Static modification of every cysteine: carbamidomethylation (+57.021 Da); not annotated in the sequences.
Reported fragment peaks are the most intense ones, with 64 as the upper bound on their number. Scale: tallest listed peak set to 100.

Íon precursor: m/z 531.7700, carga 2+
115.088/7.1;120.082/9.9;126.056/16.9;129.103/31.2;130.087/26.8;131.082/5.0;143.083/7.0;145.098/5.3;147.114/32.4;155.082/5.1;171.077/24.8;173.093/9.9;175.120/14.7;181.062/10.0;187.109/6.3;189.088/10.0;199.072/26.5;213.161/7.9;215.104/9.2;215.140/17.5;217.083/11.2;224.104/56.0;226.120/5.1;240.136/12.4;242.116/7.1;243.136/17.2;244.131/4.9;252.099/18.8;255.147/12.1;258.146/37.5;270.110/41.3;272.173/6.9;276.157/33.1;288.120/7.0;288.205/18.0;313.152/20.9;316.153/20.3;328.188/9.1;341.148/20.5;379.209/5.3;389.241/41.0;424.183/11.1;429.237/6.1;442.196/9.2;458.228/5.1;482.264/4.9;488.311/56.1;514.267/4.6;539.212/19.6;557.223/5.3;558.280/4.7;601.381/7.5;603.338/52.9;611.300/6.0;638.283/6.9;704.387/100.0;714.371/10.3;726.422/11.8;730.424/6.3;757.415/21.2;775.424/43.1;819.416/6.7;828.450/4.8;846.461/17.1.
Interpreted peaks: 115.09 (int. AA-CO) | 129.10 (y1-H2O) | 130.09 (y1-NH3) | 143.08 (int. AA) | 145.10 (int. AT-CO) | 147.11 (y1) | 155.08 (int. AT-H2O) | 173.09 (int. AT) | 187.11 (int. DV-CO) | 189.09 (a2) | 199.07 (b2-H2O) | 213.16 (int. VL) | 215.10 (int. DV) | 215.14 (int. LQ(deam)-CO) | 217.08 (b2) | 226.12 (int. AAT-H2O) | 243.14 (int. LQ(deam)) | 244.13 (int. AAT) | 258.15 (y2-H2O) | 270.11 (b3-H2O) | 276.16 (y2) | 288.12 (b3) | 316.15 (int. TDV) | 328.19 (int. DVL) | 341.15 (b4-H2O) | 379.21 (y7-H2O²⁺) | 389.24 (y3) | 429.24 (int. TDVL) | 442.20 (b5-H2O) | 488.31 (y4) | 557.22 (b6-H2O) | 603.34 (y5) | 704.39 (y6) | 757.42 (y7-H2O) | 775.42 (y7) | 828.45 (y8-H2O) | 846.46 (y8)
ID: ESAATDVLQ(deam)K
ID confidence: confident
Other possibilities: none
Explained intensity: 69%; Bond coverage: 8 of 9; Protein match: DnaJ homolog subfamily C member 11 (DNAJC11, Q9NVH1); Organism: Homo sapiens; Precursor neutral mass: 1061.525 Da; Order not fixed by the main ion series: E1-S2

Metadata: Sample species: Homo sapiens. Digestion protease: trypsin. Fragmentation mode: HCD.